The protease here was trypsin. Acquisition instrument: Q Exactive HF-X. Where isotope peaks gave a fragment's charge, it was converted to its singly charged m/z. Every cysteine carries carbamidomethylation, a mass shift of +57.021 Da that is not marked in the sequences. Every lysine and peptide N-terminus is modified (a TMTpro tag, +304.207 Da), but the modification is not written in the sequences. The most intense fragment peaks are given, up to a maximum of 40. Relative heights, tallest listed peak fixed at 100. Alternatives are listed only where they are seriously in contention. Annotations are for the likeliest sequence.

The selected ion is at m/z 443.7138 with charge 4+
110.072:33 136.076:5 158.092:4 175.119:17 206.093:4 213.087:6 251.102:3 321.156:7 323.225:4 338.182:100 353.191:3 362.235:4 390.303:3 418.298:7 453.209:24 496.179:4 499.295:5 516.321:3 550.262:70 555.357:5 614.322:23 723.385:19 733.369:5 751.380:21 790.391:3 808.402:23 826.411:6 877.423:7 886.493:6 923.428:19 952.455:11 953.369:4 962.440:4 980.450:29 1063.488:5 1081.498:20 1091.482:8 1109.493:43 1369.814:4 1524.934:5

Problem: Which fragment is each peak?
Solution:
  110.072 immonium H
  136.076 immonium Y
  158.092 y1-NH3
  175.119 y1
  213.087 int(PD)
  321.156 y2-NH3
  338.182 y2
  362.235 b1
  453.209 y3
  499.295 b2
  550.262 y4
  614.322 b3
  723.385 a4
  733.369 b4-H2O
  751.380 b4
  790.391 b5-H2O
  808.402 b5
  923.428 b6
  952.455 a7
  962.440 b7-H2O
  980.450 b7
  1081.498 a8
  1091.482 b8-H2O
  1109.493 b8

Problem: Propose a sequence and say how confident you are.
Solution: GHDHGN[Deamidated]GELPDYR (0.98)

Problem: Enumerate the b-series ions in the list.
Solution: b1, b2, b3, b4, b5, b6, b7 and b8.

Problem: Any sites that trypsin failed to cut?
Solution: Missed cleavages: none.